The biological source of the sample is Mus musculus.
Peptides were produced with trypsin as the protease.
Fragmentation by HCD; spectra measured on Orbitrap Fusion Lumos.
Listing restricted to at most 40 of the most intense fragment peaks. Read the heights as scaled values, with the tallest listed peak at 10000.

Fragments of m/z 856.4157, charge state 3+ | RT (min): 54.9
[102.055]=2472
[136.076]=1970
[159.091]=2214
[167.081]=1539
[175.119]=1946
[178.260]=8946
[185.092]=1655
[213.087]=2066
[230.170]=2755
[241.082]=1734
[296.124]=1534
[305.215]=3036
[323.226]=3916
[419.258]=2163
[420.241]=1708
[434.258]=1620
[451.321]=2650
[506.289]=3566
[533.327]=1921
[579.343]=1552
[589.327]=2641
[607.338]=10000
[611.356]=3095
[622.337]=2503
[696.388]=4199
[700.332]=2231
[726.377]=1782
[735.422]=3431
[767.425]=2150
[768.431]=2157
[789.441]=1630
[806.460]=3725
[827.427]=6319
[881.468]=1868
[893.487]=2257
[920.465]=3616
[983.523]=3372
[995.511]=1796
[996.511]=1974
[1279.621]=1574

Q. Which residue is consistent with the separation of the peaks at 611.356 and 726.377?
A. The difference is 115.021, which corresponds to aspartate (D), residue mass 115.027.

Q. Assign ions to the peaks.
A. 451.32 -> y_1, 611.36 -> y_2, 726.38 -> y_3, 827.43 -> y_4, 983.52 -> y_6, 434.26 -> b_1, 622.34 -> b_3, 735.42 -> b_4, 806.46 -> b_5, 893.49 -> b_6, 102.06 -> E immonium, 159.09 -> W immonium, 305.22 -> cleaved tag

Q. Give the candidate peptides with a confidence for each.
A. [+304.2071]-ESTLASC[+57.0215]SSNGWGVTDC[+57.0215]K[+304.2071]
Reliability: very strong

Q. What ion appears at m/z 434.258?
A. Peak m/z 434.258 -> b_1: the first residue (E), charge 1+.

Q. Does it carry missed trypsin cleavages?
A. None.